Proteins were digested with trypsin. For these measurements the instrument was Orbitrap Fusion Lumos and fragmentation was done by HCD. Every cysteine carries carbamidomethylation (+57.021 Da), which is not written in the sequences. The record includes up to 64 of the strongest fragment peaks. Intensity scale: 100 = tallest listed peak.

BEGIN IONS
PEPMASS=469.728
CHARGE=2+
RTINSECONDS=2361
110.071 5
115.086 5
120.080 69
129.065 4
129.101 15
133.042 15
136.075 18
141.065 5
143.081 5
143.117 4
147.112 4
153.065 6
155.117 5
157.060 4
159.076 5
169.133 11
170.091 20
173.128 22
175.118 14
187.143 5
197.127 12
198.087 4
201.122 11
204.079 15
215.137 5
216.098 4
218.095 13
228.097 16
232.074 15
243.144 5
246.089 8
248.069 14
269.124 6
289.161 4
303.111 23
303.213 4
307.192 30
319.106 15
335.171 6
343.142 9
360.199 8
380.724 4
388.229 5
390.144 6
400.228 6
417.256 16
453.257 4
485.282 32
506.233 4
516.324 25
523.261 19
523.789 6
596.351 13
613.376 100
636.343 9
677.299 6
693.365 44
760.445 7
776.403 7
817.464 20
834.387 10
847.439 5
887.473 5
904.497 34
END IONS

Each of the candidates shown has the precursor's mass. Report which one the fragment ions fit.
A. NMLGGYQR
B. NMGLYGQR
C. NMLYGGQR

The answer is B. Matches (b and y ions) = 4 for A, 7 for B and 4 for C.

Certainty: 99%
Peak identities: 136.075 Imm-Y; 175.118 y1; 218.095 a2; 246.089 b2; 303.111 b3; 360.199 y3; 506.233 y4-NH3; 523.261 y4; 636.343 y5; 693.365 y6